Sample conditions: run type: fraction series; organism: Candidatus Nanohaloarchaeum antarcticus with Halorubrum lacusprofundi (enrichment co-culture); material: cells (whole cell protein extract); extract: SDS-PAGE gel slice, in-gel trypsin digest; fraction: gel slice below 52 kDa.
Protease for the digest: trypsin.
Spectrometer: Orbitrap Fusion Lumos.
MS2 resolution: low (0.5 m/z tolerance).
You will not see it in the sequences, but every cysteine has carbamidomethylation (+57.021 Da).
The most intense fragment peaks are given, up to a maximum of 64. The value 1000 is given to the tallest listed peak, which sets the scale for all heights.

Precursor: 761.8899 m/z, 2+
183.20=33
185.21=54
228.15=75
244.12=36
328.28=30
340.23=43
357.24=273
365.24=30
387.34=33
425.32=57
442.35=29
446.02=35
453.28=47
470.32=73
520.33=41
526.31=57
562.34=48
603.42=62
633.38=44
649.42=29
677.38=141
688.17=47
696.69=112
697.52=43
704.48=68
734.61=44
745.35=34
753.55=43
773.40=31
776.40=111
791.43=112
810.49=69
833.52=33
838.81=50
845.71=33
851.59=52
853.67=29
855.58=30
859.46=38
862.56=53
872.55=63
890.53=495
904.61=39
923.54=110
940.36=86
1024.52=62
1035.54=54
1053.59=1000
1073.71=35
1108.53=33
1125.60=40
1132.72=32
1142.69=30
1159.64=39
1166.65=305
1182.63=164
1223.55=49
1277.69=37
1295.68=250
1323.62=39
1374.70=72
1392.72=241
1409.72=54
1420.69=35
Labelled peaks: 387.34 [y3 +VLR], 603.42 [y5 +SE], 704.48 [y6 +T], 890.53 [y8 +EG], 1053.59 [y9 +Y], 1166.65 [y10 +I], 1295.68 [y11 +E], 1409.72 [y12 +N], 228.15 [b2 +LN], 357.24 [b3 +E], 470.32 [b4 +I], 633.38 [b5 +Y], 872.55 [y8-H2O], 1035.54 [y9-H2O], 1277.69 [y11-H2O], 1392.72 [y12-NH3], 696.69 [y12-H2O(2+)], 340.23 [b3-NH3], 453.28 [b4-NH3], 745.35 [b6-NH3], 442.35 [a4], 791.43 [a7], 1108.53 [a10]
Possible identities:
  LNEIYEGTSEVLR 99%
Modified residues: none | Calculated mass: 1521.7675 Da | Bond coverage: 8 of 12 | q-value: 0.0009 | Order taken from the database: E6-G7, S9-E10, V11-R13